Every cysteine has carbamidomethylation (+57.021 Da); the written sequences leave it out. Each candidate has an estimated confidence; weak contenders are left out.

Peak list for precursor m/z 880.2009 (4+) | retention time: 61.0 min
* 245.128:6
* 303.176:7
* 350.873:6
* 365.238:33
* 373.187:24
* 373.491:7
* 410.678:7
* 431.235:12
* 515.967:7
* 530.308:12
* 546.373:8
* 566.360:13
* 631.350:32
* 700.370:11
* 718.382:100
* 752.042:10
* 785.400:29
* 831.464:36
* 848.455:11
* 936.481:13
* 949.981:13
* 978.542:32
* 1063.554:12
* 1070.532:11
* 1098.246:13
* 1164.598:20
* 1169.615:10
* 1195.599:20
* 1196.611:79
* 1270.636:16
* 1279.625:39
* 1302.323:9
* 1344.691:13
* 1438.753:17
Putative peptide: VQTSSGEKPVRELVKDDAWLDGEFISTVQQR
Certainty: good
Elemental formula: C153H245N43O52 | Mass error: -2.9 ppm | Observed mass: 3516.774 Da | Order taken from the database: V1-R11, E12-W19, G22-E23, Q30-R31
Fragment annotation: {"y2": 303.18, "y3": 431.24, "y4": 530.31, "y5": 631.35, "y6-H2O": 700.37, "y6": 718.38, "b21+++": 785.40, "y7": 831.46, "y8": 978.54, "b19++": 1063.55, "y10": 1164.60, "b11": 1169.62, "b23++": 1270.64, "y11": 1279.63}

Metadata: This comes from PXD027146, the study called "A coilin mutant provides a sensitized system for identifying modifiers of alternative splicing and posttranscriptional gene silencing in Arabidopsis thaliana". The sample was prepared from Arabidopsis thaliana. Sample details: strain: Col-0; material: seedlings; time: 2 weeks old. Cleavage enzyme: trypsin. Mass spectrometer Q Exactive, fragmentation HCD.